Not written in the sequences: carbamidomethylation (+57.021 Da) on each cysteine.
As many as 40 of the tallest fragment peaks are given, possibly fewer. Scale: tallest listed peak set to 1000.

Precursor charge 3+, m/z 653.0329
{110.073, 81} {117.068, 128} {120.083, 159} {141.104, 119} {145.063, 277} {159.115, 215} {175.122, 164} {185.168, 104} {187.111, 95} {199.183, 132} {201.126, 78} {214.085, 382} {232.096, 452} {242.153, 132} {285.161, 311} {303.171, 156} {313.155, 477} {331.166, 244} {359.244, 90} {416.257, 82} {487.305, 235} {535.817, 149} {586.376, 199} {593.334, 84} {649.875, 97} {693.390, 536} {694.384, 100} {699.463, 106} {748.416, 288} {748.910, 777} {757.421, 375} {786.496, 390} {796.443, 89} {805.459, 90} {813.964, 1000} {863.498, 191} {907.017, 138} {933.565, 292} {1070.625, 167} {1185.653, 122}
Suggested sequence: SGSVIQSLDHFSLVQAIR - near certain, 99%
PTMs: none; Elemental formula: C86H141N25O27; Theoretical neutral mass: 1956.0429 Da; Backbone bonds with an ion: 15 of 17; Order taken from the database: S1-G2, A16-I17
What each peak is: 813.964 is y14++, 748.910 is y13-NH3++, 693.390 is y12++, 313.155 is b4-H2O, 232.096 is b3, 786.496 is y7, 214.085 is b3-H2O, 757.421 is y13++, 933.565 is y8, 748.416 is y13-H2O++, 145.063 is b2, 331.166 is b4, 487.305 is y4, 159.115 is int SV-CO, 586.376 is y5, 863.498 is y15++, 1070.625 is y9, 175.122 is y1, 120.083 is imm(F), 303.171 is a4, 535.817 is y9++, 907.017 is y16++, 242.153 is int IQ, 117.068 is a2, 1185.653 is y10, 699.463 is y6, 649.875 is y11++, 187.111 is int SV, 359.244 is y3, 593.334 is y10++, 110.073 is imm(H), 201.126 is int SL

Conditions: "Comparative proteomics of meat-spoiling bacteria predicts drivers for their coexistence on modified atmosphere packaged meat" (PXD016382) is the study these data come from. Conditions of this sample: material: bacterial cells; medium: meat simulation medium; time: exponential growth phase. Digestion of the proteins employed trypsin. The spectra come from Q Exactive HF-X, and fragmentation was by HCD.